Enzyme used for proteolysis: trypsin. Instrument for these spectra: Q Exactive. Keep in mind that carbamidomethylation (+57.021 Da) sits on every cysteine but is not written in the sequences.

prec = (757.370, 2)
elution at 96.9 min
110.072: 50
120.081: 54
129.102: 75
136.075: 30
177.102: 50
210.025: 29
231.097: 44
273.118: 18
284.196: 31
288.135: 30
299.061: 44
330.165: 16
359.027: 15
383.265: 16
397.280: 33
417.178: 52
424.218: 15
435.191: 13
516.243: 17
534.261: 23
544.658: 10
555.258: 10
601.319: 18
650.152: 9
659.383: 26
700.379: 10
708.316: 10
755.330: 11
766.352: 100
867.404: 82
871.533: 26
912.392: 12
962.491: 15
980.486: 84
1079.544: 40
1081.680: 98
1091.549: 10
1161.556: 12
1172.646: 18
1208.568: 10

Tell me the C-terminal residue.
K, lysine.

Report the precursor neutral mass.
A neutral mass of 1512.725 Da follows from (m/z − 1.00728) × 2.

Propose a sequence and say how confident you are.
1) GFTEVITPNMYNK: 0.99

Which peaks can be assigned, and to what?
120.081 F immonium
129.102 y1-H2O
136.075 Y immonium
177.102 a2
231.097 TE internal
288.135 b3-H2O
330.165 TEV internal
417.178 b4-H2O
424.218 y3
435.191 b4
516.243 b5-H2O
534.261 b5
555.258 y4
766.352 y6
867.404 y7
980.486 y8
1079.544 y9

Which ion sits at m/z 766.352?
m/z 766.352 is identified as y6, representing the last 6 residues (PNMYNK), charge 1+.

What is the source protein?
Threonine--tRNA ligase, cytoplasmic (tars-1, P52709), residues 367 to 379.

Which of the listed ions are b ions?
b4 and b5.